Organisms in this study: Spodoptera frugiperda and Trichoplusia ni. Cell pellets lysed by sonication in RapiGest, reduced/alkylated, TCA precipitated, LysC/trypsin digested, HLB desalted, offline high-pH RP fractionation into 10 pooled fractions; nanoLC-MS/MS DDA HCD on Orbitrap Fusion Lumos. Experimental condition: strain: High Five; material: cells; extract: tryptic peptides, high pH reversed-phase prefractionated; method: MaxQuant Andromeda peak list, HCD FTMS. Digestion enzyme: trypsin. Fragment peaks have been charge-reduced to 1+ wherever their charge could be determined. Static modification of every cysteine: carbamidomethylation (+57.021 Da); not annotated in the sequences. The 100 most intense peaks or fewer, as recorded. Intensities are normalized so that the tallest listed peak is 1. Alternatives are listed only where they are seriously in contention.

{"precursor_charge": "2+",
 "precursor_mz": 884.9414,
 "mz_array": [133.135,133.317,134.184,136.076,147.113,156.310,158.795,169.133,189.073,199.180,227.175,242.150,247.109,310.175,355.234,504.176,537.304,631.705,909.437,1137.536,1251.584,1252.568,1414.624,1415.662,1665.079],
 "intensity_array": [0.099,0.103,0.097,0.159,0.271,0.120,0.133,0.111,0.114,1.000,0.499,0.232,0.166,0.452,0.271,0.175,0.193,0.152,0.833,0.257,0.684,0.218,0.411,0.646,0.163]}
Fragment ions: a2 = 199.180; y7 = 909.437; y10 = 1251.584; b2 = 227.175; y2 = 310.175; y11 = 1414.624; b3 = 355.234; y1 = 147.113; y9 = 1137.536; internal-LQ = 242.150; y4 = 537.304; immonium Y = 136.076
Call: ILQYNDINEENLYK
How sure: almost certain, 99%
Mods: none
Chemical formula: C79H121N19O27
Monoisotopic mass: 1767.8679 Da
Precursor mass error: +0.2 ppm
Cleavages seen: 8 of 13
Protein's organism: Trichoplusia ni
Order not shown by the fragments: D6-I7, N8-E10, N11-L12